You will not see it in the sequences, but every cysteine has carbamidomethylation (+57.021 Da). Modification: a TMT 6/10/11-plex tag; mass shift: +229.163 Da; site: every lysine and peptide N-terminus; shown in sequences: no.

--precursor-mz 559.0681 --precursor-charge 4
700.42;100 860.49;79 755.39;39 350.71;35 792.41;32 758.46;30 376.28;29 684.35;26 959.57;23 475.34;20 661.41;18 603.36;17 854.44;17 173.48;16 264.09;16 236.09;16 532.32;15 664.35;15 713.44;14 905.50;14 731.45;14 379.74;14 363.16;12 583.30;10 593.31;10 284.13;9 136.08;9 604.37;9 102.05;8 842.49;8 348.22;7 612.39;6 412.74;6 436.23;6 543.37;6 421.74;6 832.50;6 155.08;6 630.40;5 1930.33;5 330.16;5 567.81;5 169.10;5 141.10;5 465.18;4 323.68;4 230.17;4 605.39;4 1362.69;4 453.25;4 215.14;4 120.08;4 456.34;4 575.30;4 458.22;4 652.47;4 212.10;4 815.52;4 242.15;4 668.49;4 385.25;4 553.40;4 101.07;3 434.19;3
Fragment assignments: y1 +K = 376.28 | y2 +V = 475.34 | y3 +E = 604.37 | y4 +G = 661.41 | y5 +P = 758.46 | y5^2+ = 379.74 | b3 +DFT = 593.31 | b4 +A = 664.35 | b5 +Q = 792.41 | b6 +I = 905.50 | b10 = 1362.69 | b3-H2O = 575.30 | int PGE = 284.13 | int TLD = 330.16 | int QTLD = 458.22 | Imm-Q = 101.07 | Imm-E = 102.05 | Imm-F = 120.08 | cleaved tag = 230.17
Candidate: DFTAQIQTLDIPGEVK
Probability: 99%
Other candidates: none close
Modifications: only the fixed ones | Calculated monoisotopic mass: 2232.2407 Da | Mass error: +1.1 ppm | Matched intensity: 29% | Cleavages seen: 10 of 15 | Order not shown by the fragments: D1-T3, Q7-D10

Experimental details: The sample under study is from Chlamydomonas reinhardtii. Experimental condition: material: extracellular vesicles from culture medium. Protease: trypsin. Mass spectrometer: Orbitrap Fusion. Fragmentation method: HCD.